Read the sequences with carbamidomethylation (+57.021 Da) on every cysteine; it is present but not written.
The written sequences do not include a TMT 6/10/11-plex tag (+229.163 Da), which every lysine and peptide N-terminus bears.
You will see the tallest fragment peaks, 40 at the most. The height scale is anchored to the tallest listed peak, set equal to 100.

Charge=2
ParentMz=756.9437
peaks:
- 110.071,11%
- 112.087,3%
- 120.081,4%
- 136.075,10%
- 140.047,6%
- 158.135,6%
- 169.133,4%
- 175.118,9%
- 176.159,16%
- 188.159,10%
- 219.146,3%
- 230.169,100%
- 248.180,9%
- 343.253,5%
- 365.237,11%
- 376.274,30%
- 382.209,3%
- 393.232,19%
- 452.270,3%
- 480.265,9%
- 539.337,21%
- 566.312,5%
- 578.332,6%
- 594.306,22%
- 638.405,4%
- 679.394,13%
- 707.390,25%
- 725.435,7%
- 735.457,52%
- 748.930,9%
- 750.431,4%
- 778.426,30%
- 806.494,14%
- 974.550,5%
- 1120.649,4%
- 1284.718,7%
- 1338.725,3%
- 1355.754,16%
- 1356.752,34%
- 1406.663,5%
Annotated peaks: y1 +K = 376.274, y2 +Y = 539.337, y3 +V = 638.405, y4 +P = 735.457, y5 +A = 806.494, y8 +SNL = 1120.649, b1 +Y = 393.232, b2 +S = 480.265, b3 +N = 594.306, b4 +L = 707.390, b5 +A = 778.426, b7 +PV = 974.550, a1 = 365.237, a2 = 452.270, a3 = 566.312, a4 = 679.394, a5 = 750.431, imm(Y) = 136.075, intact tag = 230.169
Candidate: YSNLAPVYK, very high
PTMs: only the fixed ones
Molecular formula: C66[13C]8H115N13[15N]2O18
Theoretical neutral mass: 1511.8754 Da
Error: -1.7 ppm
Share of listed intensity explained: 68%
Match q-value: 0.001
From protein: Failed axon connections homolog (NEMVEDRAFT_v1g98829, A7RZI7)
Position in protein: 119-127
Taxon: Nematostella vectensis
Peptide ends: one end was not made by the enzyme
Order not fixed by the main ion series: none

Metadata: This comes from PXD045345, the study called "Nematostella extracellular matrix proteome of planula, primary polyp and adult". Source species: Nematostella vectensis. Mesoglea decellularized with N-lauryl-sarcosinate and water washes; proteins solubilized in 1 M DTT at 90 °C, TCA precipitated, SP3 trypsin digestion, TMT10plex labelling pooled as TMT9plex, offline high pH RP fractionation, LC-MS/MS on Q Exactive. Recorded for this sample: material: decellularized mesoglea (extracellular matrix). The proteins were cleaved with trypsin. Instrument: Q Exactive.